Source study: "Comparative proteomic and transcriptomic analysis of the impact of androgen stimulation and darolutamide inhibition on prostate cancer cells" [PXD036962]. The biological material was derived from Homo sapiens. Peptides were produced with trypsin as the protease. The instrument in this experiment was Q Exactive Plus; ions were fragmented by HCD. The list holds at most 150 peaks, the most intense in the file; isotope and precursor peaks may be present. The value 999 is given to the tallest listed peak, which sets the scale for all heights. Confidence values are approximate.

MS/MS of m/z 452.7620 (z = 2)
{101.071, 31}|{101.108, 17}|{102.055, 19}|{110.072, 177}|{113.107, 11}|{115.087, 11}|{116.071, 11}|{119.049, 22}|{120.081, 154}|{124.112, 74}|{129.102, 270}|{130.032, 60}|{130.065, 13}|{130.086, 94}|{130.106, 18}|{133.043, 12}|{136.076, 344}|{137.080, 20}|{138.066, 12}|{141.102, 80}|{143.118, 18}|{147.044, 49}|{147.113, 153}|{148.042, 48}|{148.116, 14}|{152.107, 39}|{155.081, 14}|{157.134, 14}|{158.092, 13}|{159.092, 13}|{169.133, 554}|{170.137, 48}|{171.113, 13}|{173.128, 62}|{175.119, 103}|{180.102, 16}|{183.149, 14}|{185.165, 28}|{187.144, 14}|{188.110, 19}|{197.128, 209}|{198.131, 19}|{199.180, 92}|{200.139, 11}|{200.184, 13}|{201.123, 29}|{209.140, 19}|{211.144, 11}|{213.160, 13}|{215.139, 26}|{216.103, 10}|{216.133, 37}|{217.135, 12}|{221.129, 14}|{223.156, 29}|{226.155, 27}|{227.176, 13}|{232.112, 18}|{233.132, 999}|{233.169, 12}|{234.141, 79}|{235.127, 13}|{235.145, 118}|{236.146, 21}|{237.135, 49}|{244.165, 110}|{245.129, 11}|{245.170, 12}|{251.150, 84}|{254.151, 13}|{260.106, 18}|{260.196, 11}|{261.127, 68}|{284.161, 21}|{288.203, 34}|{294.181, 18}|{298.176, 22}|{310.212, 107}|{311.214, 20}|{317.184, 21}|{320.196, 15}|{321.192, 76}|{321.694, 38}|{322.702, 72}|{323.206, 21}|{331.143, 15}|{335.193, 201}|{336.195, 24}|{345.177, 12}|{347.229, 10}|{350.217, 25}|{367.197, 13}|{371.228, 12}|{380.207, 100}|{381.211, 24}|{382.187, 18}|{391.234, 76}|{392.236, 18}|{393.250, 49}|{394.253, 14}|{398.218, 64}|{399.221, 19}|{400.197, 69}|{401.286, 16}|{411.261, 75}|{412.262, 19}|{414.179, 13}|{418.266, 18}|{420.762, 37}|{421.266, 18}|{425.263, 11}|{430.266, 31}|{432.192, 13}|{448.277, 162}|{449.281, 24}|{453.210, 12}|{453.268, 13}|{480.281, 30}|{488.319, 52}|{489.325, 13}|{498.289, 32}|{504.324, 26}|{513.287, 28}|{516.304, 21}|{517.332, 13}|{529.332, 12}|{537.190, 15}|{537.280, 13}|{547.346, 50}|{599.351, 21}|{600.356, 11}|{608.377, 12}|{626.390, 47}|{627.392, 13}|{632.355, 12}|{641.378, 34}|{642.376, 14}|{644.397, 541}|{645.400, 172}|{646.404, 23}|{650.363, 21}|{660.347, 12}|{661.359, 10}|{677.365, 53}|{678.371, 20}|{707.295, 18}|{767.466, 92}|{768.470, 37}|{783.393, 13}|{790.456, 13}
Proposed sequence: M[Oxidation]IPVLTSK
Match probability: 99%
Molecular formula: C40H73N9O12S
Precursor mass error: -0.5 ppm
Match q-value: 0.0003
Protein: Calcium-transporting ATPase type 2C member 1 (ATP2C1, P98194)
Residues: 17-24
Organism: Homo sapiens
Ion assignments:
- y1, 147.113
- y3, 335.193
- y4, 448.277
- y5, 547.346
- y6, 644.397
- y6^2, 322.702
- b2, 261.127
- y1-H2O, 129.102
- y1-NH3, 130.086
- y2-H2O, 216.133
- y3-H2O, 317.184
- y4-H2O, 430.266
- y5-H2O, 529.332
- y6-H2O, 626.390
- b2-CH4SO, 197.128
- b3-CH4SO, 294.181
- b4-CH4SO, 393.250
- a2, 233.132
- p-CH4SO^2, 420.762
- int IPV, 310.212
- int PVLT, 411.261
- int PVLTS, 498.289
- imm K, 101.108
- y1 isotope, 148.116
- b2-CH4SO isotope, 198.131
- y2-H2O isotope, 217.135
- int IPV isotope, 311.214
- y6^2 isotope, 323.206
- y3 isotope, 336.195
- b4-CH4SO isotope, 394.253
- int PVLT isotope, 412.262
- p-CH4SO^2 isotope, 421.266
- y4 isotope, 449.281
- y6-H2O isotope, 627.392
- y6 isotope, 645.400
- y6 2nd isotope, 646.404